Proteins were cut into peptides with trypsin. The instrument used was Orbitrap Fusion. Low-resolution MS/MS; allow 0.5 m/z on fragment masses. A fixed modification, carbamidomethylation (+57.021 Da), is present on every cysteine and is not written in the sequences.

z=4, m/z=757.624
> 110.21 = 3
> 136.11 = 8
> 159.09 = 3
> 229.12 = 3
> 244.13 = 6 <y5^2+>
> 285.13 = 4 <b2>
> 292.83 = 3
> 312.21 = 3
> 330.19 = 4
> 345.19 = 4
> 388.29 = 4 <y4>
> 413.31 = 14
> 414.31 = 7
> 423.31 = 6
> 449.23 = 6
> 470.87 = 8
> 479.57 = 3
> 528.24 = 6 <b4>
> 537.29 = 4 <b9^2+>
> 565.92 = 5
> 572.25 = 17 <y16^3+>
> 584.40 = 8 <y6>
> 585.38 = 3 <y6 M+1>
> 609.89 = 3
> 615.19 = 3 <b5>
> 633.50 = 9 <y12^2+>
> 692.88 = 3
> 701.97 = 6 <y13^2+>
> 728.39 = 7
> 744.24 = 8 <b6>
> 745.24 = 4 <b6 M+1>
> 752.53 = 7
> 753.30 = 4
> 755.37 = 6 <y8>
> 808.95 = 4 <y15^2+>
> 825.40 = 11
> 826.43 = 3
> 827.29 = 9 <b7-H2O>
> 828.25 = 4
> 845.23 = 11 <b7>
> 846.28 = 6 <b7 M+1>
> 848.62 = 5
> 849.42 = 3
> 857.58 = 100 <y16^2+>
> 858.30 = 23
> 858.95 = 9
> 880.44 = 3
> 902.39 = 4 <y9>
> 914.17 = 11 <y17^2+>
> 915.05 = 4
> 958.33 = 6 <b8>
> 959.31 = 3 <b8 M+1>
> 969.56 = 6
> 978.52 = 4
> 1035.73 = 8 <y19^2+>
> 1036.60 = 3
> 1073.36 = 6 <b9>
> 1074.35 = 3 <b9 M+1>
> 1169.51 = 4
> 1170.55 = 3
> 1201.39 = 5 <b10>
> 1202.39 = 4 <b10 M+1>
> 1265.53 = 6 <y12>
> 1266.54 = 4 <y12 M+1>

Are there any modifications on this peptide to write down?
No, there is none to report.

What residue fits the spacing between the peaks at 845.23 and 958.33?
The two peaks differ by 113.10; this matches leucine or isoleucine (L/I), residue mass 113.08.

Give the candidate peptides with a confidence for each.
#1 HFNESETLDQLPLTHPEHFGNPVVGGR | 0.99